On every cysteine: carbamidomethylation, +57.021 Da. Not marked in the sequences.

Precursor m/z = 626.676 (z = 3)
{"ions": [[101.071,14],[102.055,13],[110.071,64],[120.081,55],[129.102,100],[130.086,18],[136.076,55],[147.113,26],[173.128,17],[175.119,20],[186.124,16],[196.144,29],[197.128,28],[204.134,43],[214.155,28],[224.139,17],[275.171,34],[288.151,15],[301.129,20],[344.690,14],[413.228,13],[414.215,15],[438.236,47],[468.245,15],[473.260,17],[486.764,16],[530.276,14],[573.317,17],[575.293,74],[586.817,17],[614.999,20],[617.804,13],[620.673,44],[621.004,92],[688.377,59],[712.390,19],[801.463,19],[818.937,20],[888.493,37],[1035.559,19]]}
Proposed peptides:
1. QLKDKTEFSIIHYAGK - 99%
PTMs: none
Calculated monoisotopic mass: 1877.0047 Da
Intensity explained: 85%
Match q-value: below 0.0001
Source protein: Myosin-11 (Myh11, O08638)
Protein positions: 568-583
Measured neutral mass: 1877.006 Da
Residues the ladder does not order: Q1-L2, K3-E7
Peak annotations: y1+ 147.113, y2+ 204.134, y3+ 275.171, y4+ 438.236, y5+ 575.293, y5++ 288.151, y6+ 688.377, y6++ 344.690, y7+ 801.463, y8+ 888.493, y9+ 1035.559, y14++ 818.937, y1-H2O+ 129.102, y1-NH3+ 130.086, y2-H2O+ 186.124, b2-H2O+ 224.139, b4-NH3+ 468.245, b7-H2O++ 413.228, b8-H2O++ 486.764, b9-H2O++ 530.276, b10-H2O++ 586.817, a1+ 101.071, a2+ 214.155, parent-H2O+++ 620.673, parent-NH3+++ 621.004, int(HY) 301.129, int(IHY) 414.215, E immonium 102.055, H immonium 110.071, F immonium 120.081, Y immonium 136.076

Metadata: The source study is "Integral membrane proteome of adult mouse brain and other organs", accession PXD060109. The sample under study is from Mus musculus. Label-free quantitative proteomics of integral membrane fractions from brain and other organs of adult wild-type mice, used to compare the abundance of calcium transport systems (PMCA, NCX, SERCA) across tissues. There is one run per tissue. The peptides result from digestion with trypsin.